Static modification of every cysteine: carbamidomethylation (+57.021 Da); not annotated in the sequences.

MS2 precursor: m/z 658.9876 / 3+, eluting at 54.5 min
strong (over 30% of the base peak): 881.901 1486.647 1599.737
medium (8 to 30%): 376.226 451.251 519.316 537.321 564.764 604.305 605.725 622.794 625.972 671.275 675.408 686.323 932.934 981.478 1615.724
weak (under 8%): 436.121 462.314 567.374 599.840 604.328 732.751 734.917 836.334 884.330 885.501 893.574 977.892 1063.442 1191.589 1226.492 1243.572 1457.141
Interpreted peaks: 537.321 (y5); 981.478 (y8); 1243.572 (y10); 686.323 (y12++); 1486.647 (y13); 1599.737 (y14); 881.901 (y15++); 376.226 (b3); 604.328 (b5)
Proposed sequence: IVYIDGAFDCFHPGHVK, 0.90
PTMs: only the fixed ones
Elemental formula: C92H131N23O24S
Calculated mass: 1973.9458 Da
Error: -2.4 ppm
Intensity explained: 59%
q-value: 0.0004
Protein match: ethanolamine-phosphate cytidylyltransferase (ECT, Q84JV7)
Neutral mass: 1973.941 Da
Order not fixed by the main ion series: I1-V2, G6-A7, F8-D9, C10-H12, P13-K17

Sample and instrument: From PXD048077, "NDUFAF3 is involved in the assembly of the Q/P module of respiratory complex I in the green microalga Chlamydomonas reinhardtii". Species of origin: Chlamydomonas reinhardtii. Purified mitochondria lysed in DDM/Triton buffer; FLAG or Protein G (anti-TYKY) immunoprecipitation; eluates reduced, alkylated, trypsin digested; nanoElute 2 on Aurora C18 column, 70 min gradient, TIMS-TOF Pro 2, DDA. Proteins were digested with trypsin. Instrument | Q Exactive.